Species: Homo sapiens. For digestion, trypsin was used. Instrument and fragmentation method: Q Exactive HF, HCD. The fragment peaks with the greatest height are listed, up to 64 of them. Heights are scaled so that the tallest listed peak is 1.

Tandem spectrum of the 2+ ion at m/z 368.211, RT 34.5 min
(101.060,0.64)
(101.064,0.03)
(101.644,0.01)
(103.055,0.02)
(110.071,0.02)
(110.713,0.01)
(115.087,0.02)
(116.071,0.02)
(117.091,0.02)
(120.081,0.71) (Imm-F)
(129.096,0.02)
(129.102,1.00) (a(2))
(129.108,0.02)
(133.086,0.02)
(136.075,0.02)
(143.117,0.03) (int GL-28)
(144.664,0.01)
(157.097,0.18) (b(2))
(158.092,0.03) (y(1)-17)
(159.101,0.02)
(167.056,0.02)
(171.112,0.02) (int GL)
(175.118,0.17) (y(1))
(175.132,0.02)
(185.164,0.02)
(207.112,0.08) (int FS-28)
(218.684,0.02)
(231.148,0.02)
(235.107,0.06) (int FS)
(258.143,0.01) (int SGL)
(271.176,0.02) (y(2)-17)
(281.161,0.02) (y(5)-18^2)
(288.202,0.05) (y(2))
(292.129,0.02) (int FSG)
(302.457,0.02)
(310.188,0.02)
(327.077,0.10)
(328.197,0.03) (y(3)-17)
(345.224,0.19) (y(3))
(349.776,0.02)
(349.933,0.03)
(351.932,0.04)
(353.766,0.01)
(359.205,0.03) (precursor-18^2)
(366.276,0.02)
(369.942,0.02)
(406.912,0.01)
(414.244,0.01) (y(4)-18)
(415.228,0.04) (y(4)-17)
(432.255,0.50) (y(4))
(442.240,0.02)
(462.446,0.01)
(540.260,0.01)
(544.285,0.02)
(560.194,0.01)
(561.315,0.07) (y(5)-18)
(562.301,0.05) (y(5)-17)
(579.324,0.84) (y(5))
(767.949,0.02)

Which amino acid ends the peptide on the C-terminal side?
The residue is arginine (R).

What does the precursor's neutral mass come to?
The expression (m/z − 1.00728) × 2 evaluates to 734.407 Da.

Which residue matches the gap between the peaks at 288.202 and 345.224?
It works out to 57.022, which fits glycine (G) (residue mass 57.021).

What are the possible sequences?
GVFSGLR, very high

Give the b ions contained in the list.
b2.